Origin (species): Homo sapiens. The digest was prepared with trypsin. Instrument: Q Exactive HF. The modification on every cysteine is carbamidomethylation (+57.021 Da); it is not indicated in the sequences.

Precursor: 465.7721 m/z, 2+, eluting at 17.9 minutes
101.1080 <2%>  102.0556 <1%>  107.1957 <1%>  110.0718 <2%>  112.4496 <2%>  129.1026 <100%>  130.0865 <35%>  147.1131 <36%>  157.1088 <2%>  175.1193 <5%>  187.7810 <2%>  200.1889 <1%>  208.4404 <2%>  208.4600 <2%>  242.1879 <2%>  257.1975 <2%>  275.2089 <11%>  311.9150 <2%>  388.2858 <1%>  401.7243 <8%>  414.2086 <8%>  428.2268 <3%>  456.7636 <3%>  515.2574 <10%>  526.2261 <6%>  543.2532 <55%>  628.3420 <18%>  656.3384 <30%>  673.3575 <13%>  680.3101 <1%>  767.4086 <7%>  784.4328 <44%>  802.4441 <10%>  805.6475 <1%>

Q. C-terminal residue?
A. Lysine, symbol K.

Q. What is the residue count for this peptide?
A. 7 amino acid residues.

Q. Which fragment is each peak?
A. 147.1131 [y1 +K]; 275.2089 [y2 +K]; 414.2086 [b3 +RQE]; 543.2532 [b4 +E]; 656.3384 [b5 +I]; 784.4328 [b6 +K]; 129.1026 [y1-H2O]; 130.0865 [y1-NH3]; 257.1975 [y2-H2O]; 526.2261 [b4-NH3]; 767.4086 [b6-NH3]; 515.2574 [a4]; 628.3420 [a5]; 456.7636 [p-H2O^2+]; 242.1879 [internal IK]; 101.1080 [imm(K)]; 102.0556 [imm(E)]

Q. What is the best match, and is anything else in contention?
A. RQEEIKK
ID confidence: strong

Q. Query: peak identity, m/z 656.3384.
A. That peak, m/z 656.3384, is b5: the first 5 residues (RQEEI), charge 1+.

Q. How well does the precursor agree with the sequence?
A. Referenced to the computed m/z of 465.7720, the error is +0.2 ppm.

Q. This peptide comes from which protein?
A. Eukaryotic translation initiation factor 3 subunit J (EIF3J, O75822), residues 91 to 97.